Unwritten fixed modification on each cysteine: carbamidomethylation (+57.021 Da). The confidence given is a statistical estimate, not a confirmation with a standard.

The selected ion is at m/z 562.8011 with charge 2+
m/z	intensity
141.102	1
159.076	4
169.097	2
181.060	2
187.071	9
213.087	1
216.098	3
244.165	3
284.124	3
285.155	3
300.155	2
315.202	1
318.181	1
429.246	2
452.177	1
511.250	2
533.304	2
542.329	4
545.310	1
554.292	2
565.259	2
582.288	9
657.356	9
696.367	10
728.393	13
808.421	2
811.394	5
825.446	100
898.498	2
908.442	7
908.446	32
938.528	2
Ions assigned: y2 at 244.165, y3 at 315.202, y4 at 429.246, y5 at 542.329, y6 at 657.356, y7 at 728.393, y8 at 825.446, y9 at 938.528, b2 at 187.071, b3 at 300.155, y8-NH3 at 808.421, b6-H2O at 565.259, a2 at 159.076, precursor-NH3^2+ at 554.292, int PA-CO at 141.102, int PA at 169.097, int PAD at 284.124, int PADIN at 511.250, int PADINA at 582.288
Matches: {"DALPADINAPK": "99%"}
Modified residues: none | Molecular formula: C49H81N13O17 | Precursor error: +0.3 ppm | Explained intensity: 71% | Bonds covered: 8 of 10 | From protein: Large ribosomal subunit protein bL20 (rplT, A0A0V8RR52) | Protein positions: 115-125 | Neutral mass: 1123.588 Da

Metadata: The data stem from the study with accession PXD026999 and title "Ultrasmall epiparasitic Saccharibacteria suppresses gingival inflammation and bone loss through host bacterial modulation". The material is from Schaalia odontolytica. Experimental condition: material: cell wall; medium: brain heart infusion (BHI) broth; time: 24 h growth; extract: mutanolysin-released cell wall proteins. Protease used: trypsin. MS instrument: Orbitrap Fusion.